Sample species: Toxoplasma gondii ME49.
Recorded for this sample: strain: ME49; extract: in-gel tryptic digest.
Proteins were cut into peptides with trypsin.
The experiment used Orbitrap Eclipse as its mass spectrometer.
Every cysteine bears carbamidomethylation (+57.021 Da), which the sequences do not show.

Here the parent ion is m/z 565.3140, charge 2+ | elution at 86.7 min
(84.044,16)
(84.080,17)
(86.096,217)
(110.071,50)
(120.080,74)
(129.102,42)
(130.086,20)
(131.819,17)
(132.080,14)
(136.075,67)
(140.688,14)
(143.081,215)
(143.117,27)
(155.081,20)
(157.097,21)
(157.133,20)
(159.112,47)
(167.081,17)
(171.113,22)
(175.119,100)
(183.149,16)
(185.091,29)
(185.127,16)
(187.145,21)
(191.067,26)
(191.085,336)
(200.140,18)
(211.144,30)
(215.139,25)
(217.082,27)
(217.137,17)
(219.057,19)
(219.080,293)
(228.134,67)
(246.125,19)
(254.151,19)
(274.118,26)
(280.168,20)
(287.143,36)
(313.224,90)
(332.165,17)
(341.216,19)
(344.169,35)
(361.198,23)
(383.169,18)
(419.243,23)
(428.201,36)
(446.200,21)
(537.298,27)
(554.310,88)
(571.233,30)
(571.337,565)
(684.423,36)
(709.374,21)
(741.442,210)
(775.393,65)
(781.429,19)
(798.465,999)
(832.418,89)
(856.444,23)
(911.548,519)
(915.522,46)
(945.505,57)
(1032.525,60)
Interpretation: SMIGGIPLWR - near certain, 99%
Elemental formula: C52H84N14O12S
Calculated monoisotopic mass: 1128.6114 Da
Matched intensity: 69%
Bonds covered: 7 of 9
Taxon: Toxoplasma gondii
Fragment ions:
- y1, 175.119
- y2, 361.198
- y4, 571.337
- y5, 684.423
- y6, 741.442
- y7, 798.465
- y8, 911.548
- b2, 219.080
- b3, 332.165
- y2-NH3, 344.169
- y4-NH3, 554.310
- b5-H2O, 428.201
- a2, 191.085
- internal IG-CO, 143.117
- internal IG, 171.113
- internal IP-CO, 183.149
- internal IP, 211.144
- internal IGG, 228.134
- immonium L/I, 86.096